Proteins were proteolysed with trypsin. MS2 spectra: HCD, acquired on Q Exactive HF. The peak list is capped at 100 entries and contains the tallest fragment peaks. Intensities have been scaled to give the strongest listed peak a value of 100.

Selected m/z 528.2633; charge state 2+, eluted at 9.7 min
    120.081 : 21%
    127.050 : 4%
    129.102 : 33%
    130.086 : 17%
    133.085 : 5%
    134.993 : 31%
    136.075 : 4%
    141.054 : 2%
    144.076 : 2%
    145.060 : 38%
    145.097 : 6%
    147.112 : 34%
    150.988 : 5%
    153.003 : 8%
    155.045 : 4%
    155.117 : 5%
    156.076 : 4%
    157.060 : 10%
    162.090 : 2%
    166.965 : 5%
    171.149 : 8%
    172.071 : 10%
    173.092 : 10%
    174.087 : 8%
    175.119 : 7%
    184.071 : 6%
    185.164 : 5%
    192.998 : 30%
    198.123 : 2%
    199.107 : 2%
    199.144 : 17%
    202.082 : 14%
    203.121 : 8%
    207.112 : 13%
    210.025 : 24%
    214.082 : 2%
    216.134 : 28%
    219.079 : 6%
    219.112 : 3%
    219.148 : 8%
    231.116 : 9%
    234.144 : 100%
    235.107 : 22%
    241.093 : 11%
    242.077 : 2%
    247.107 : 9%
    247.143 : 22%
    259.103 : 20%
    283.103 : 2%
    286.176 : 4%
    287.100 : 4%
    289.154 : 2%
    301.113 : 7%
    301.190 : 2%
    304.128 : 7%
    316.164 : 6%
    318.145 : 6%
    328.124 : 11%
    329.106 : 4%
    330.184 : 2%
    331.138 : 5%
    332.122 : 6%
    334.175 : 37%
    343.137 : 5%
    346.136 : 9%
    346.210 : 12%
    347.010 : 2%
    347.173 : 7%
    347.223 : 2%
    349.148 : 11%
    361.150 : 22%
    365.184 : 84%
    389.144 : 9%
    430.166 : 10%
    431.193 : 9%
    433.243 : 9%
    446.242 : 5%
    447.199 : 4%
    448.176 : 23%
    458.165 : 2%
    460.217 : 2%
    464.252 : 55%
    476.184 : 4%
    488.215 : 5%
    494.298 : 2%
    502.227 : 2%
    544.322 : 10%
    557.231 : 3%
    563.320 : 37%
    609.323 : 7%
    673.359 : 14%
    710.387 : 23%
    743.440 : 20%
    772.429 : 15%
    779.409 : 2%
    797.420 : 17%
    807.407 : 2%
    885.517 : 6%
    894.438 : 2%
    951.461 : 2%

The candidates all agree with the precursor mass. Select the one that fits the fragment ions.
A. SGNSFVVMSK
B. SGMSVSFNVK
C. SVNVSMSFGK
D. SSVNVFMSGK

Select A (SGNSFVVMSK). In terms of matched b and y ions, the counts are 10 for A, 2 for B, 1 for C and 1 for D.

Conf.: 0.99
Explained peaks: 120.08 is imm(F), 127.05 is b2-H2O, 129.10 is y1-H2O, 130.09 is y1-NH3, 144.08 is int. GN-CO, 145.06 is b2, 147.11 is y1, 171.15 is int. VV-CO, 172.07 is int. GN, 174.09 is int. NS-CO, 184.07 is int. NS-H2O, 199.14 is int. VV, 202.08 is int. NS, 203.12 is int. VM-CO, 207.11 is int. SF-CO, 216.13 is y2-H2O, 219.08 is int. MS, 219.15 is int. FV-CO, 231.12 is int. VM, 234.14 is y2, 235.11 is int. SF, 241.09 is b3-H2O, 242.08 is b3-NH3, 247.14 is int. FV, 259.10 is b3, 316.16 is int. SFV-H2O, 318.15 is int. VMS, 328.12 is b4-H2O, 329.11 is b4-NH3, 330.18 is int. VVM, 331.14 is int. NSF-H2O, 334.18 is int. SFV, 346.14 is b4, 346.21 is int. FVV, 347.17 is y3-H2O, 349.15 is int. NSF, 365.18 is y3, 433.24 is int. SFVV, 446.24 is y4-H2O, 464.25 is y4, 563.32 is y5, 710.39 is y6, 779.41 is y7-H2O, 797.42 is y7, 894.44 is y8-NH3, 951.46 is y9-NH3